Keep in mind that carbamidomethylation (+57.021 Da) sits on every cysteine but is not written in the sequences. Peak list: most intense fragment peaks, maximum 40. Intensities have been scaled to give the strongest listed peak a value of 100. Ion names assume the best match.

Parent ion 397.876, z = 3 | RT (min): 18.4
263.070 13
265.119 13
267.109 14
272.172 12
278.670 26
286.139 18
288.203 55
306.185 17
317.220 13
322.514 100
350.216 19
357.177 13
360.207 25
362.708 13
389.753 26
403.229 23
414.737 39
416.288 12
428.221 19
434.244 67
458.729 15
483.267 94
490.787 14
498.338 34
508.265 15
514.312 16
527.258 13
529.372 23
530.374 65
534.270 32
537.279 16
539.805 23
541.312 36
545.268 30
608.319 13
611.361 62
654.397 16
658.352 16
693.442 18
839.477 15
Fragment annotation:
288.203 y2 +LR
403.229 y3 +D
534.270 y4 +M
545.268 b5
658.352 b6 +L
527.258 b5-18
Sequence: ARETSLMDLR
How sure: 90%
Next best: none
Modified residues: none; Elemental formula: C48H86N16O17S; Calculated monoisotopic mass: 1190.6078 Da; Matched intensity: 15%; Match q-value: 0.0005; Source protein: Beta-ketoacyl synthase N-terminal domain-containing protein (MXAN_2097, Q1DAJ8); Position in protein: 34-43; Taxon: Myxococcus xanthus; Stretches of unproven order: A1-S5, L9-R10

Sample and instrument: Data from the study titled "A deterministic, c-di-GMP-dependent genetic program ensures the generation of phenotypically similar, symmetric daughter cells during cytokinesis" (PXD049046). Taxonomy: Myxococcus xanthus. The sample: material: cells; treatment: biotin 100 µM and cephalexin 35 µg/ml; time: 4 h; medium: 1% CTT liquid medium; extract: streptavidin enrichment of biotinylated proteins, on-bead tryptic digest. Cleavage enzyme: trypsin. Fragmentation by HCD; spectra measured on Orbitrap Exploris 480.